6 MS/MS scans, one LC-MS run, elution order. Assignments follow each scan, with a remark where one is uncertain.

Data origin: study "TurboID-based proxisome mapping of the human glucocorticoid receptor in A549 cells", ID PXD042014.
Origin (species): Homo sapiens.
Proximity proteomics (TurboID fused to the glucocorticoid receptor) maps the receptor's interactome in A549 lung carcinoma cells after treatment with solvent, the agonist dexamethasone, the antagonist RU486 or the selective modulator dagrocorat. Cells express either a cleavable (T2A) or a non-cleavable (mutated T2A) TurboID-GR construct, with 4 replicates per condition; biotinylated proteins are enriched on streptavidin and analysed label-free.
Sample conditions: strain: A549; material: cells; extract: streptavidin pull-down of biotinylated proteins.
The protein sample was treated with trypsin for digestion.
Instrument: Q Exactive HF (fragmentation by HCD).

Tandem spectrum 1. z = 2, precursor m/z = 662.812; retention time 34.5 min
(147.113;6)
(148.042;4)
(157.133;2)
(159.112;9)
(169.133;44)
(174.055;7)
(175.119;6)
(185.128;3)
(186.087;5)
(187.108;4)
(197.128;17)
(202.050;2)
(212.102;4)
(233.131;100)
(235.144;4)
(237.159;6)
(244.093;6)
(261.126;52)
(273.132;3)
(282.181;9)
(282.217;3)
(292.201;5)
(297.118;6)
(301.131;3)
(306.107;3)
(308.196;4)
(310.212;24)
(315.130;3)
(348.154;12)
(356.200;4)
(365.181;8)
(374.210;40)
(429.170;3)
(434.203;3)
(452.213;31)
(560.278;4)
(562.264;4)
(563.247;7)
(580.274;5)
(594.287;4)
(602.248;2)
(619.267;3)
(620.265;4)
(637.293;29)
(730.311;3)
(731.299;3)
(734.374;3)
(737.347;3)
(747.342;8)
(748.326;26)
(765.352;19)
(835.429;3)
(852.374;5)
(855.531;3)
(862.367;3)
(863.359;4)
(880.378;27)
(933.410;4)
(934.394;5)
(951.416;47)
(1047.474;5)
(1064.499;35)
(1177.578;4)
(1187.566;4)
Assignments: 147.113 is y1+, 157.133 is internal LA-CO, 185.128 is internal LA, 186.087 is internal QG, 197.128 is b2-CH4SO+, 233.131 is a2+, 244.093 is internal DQ, 261.126 is b2+, 306.107 is internal SW[Dioxidation], 310.212 is b3-CH4SO+, 315.130 is internal ADQ, 348.154 is y2-NH3+, 356.200 is b3-H2O+, 365.181 is y2+, 374.210 is b3+, 429.170 is internal DQGQ, 434.203 is y3-H2O+, 452.213 is y3+, 560.278 is b5+, 562.264 is y4-H2O+, 563.247 is y4-NH3+, 580.274 is y4+, 620.265 is y5-NH3+, 637.293 is y5+, 747.342 is y6-H2O+, 748.326 is y6-NH3+, 765.352 is y6+, 862.367 is y7-H2O+, 863.359 is y7-NH3+, 880.378 is y7+, 933.410 is y8-H2O+, 934.394 is y8-NH3+, 951.416 is y8+, 1047.474 is y9-NH3+, 1064.499 is y9+, 1177.578 is y10+
Proposed peptides: {"M[Oxidation]LLADQGQSW[Dioxidation]K": "90%"}
Elemental formula: C56H89N15O20S

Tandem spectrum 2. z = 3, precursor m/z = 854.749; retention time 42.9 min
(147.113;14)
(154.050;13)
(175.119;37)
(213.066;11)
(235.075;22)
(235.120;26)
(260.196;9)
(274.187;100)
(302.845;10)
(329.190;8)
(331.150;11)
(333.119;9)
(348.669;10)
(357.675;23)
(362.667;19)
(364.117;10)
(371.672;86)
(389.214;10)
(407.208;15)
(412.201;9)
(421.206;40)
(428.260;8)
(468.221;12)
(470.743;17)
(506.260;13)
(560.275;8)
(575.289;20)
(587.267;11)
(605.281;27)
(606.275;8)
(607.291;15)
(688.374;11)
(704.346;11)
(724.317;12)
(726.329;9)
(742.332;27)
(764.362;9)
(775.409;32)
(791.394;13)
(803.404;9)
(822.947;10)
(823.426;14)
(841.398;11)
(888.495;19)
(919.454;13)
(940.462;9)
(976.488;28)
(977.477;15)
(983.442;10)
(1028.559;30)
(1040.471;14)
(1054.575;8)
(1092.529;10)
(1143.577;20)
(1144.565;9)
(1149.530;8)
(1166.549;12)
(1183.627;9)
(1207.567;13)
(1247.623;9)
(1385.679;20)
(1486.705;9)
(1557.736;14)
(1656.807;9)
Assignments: 175.119 is y1+, 235.120 is b2+, 274.187 is y2+, 331.150 is b3-H2O+, 362.667 is b6-H2O++, 371.672 is b6++, 389.214 is y3+, 412.201 is b7-H2O++, 421.206 is b7++, 468.221 is internal PNQQ, 470.743 is b8++, 506.260 is b9++, 575.289 is y4+, 587.267 is b5-H2O+, 605.281 is b5+, 688.374 is y5+, 704.346 is internal PNQQHV, 724.317 is b6-H2O+, 726.329 is b14-H2O++, 742.332 is b6+, 775.409 is y6+, 841.398 is b7+, 888.495 is y7+, 940.462 is b8+, 1092.529 is y9+, 1143.577 is y10-CH4SO+, 1207.567 is y10+, 1385.679 is y13-CH4SO+
Proposed peptides: {"HPNQQHVVATGGQDGM[Oxidation]LSIWDVR isolated at M+1": "95%"}
Elemental formula: C109H169N35O35S

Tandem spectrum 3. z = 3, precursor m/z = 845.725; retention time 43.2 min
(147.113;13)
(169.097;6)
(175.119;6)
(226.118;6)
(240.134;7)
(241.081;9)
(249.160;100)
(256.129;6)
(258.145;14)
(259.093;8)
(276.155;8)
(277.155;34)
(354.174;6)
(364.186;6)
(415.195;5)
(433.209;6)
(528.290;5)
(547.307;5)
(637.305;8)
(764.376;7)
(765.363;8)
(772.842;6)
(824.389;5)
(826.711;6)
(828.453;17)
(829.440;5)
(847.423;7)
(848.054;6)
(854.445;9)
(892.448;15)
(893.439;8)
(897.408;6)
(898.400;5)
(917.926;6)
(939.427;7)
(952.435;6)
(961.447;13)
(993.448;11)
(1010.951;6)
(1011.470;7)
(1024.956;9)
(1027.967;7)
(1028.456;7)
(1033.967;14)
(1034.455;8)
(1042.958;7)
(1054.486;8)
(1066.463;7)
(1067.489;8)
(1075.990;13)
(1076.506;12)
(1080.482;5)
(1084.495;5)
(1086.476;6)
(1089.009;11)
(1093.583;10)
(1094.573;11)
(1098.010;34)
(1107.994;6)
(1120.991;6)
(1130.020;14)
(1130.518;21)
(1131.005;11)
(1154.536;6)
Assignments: 147.113 is y1+, 169.097 is internal AP, 249.160 is a2+, 258.145 is y2-H2O+, 276.155 is y2+, 277.155 is b2+, 364.186 is b3+, 433.209 is b4-H2O+, 547.307 is y5+, 824.389 is p-CH4SO+++, 892.448 is y8+, 897.408 is y17-H2O++, 961.447 is y19-CH4SO++, 993.448 is y19++, 1033.967 is y20-H2O++, 1034.455 is y20-NH3++, 1042.958 is y20++, 1086.476 is y21++, 1098.010 is y22-CH4SO++, 1120.991 is y22-H2O++, 1130.020 is y22++, 1130.518 is y22++ isotope
Proposed peptides: {"YLSSVSSQETQGGPLAPM[Oxidation]TGTIEK and a calcium ion in place of two protons (+37.947 Da), position not fixed by the fragments": "40%", "something unlisted": "60%"}

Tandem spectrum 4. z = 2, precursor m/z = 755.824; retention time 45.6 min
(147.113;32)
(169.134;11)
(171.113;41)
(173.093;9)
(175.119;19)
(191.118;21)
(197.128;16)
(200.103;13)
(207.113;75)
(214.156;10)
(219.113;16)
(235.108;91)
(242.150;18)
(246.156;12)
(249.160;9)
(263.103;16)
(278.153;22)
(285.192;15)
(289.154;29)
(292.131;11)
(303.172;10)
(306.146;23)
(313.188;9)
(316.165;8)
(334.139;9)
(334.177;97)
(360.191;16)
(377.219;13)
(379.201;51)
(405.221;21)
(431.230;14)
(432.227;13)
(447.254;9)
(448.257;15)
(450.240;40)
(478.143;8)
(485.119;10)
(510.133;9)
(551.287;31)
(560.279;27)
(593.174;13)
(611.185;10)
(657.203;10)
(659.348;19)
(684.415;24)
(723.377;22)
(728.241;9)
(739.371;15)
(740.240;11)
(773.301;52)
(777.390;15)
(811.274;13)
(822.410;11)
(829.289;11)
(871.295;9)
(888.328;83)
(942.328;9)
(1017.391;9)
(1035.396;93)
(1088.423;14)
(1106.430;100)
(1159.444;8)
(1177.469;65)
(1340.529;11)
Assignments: 147.113 is y1+, 171.113 is b2+, 173.093 is internal TA, 191.118 is internal AF-CO, 207.113 is internal YA-CO, 219.113 is internal AF, 235.108 is internal YA, 263.103 is internal FD, 278.153 is y2+, 306.146 is internal YAA, 316.165 is b3-H2O+, 334.139 is internal AFD, 334.177 is b3+, 379.201 is y3+, 432.227 is y4-H2O+, 450.240 is y4+, 485.119 is internal FDC[Cysteinyl], 510.133 is internal DC[Cysteinyl]TA, 551.287 is y5+, 773.301 is y6+, 871.295 is y7-NH3+, 888.328 is y7+, 1017.391 is y8-H2O+, 1035.396 is y8+, 1088.423 is y9-H2O+, 1106.430 is y9+, 1177.469 is y10+, 1340.529 is y11+
Proposed peptides: {"GLYAAFDC[Cysteinyl]TATMK": "90%"}
Elemental formula: C64H99N15O21S3

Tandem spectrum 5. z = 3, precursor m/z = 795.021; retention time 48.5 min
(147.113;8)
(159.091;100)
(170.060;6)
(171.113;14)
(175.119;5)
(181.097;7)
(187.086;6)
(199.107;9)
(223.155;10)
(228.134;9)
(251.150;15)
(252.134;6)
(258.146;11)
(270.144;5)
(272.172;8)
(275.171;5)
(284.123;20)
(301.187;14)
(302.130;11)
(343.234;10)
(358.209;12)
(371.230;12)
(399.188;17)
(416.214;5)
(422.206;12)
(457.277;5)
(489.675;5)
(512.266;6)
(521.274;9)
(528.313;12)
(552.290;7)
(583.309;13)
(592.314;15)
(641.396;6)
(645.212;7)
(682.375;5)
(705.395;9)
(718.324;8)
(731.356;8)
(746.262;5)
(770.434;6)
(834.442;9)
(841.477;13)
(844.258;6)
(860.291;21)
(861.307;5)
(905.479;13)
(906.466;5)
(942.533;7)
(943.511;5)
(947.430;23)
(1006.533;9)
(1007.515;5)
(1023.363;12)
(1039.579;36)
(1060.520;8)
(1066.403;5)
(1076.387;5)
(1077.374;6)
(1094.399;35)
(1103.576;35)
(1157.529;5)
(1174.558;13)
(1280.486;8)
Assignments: 147.113 is y1+, 159.091 is imm. W, 171.113 is internal AV, 181.097 is internal PT-H2O, 199.107 is internal PT, 223.155 is a2+, 251.150 is b2+, 252.134 is internal PTA-H2O, 258.146 is y3-NH3+, 270.144 is internal PTA, 275.171 is y3+, 358.209 is y4-CH4SO+, 399.188 is internal PTAE, 422.206 is y4+, 457.277 is y5-CH4SO+, 521.274 is y5+, 528.313 is y6-CH4SO+, 552.290 is y11++, 583.309 is internal PTAEIA, 592.314 is y6+, 641.396 is y7-CH4SO+, 645.212 is b5+, 705.395 is y7+, 746.262 is b6+, 834.442 is y8+, 841.477 is y9-CH4SO+, 860.291 is b7+, 905.479 is y9+, 947.430 is y18-NH3++, 1006.533 is y10+, 1023.363 is b8+, 1039.579 is y11-CH4SO+, 1066.403 is a9+, 1076.387 is b9-H2O+, 1077.374 is b9-NH3+, 1094.399 is b9+, 1103.576 is y11+, 1280.486 is b10+
Proposed peptides: {"HLC[Cysteinyl]GDTNYAWPTAEIAVM[Oxidation]GAK": "85%", "something unlisted": "15%"}
Elemental formula: C102H155N27O33S3

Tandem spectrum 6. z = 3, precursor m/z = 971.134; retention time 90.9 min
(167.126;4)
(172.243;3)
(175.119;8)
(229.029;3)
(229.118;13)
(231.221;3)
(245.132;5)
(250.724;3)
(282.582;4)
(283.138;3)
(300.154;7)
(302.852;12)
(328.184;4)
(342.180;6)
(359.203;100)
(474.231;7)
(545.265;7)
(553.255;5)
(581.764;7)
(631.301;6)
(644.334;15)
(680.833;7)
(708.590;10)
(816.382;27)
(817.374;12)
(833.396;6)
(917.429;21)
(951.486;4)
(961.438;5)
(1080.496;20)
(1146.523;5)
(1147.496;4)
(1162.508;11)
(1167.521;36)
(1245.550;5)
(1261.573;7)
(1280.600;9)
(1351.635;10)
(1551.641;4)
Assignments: 175.119 is y1+, 229.118 is internal VE, 245.132 is b2+, 300.154 is internal VEA, 328.184 is internal VVE, 342.180 is y3-NH3+, 359.203 is y3+, 474.231 is y4+, 545.265 is y5+, 644.334 is y6+, 816.382 is y8+, 817.374 is y16-NH3++, 833.396 is b8+, 917.429 is y9+, 1080.496 is y10+, 1162.508 is b13+, 1167.521 is y11+, 1261.573 is b14+, 1280.600 is y12+, 1351.635 is y13+
Proposed peptides: {"MLLGM[Oxidation]EAAGSAGGVVEAAISYTGDVADPSR": "90%", "M[Oxidation]LLGMEAAGSAGGVVEAAISYTGDVADPSR": "10%"}
Elemental formula: C122H199N33O45S2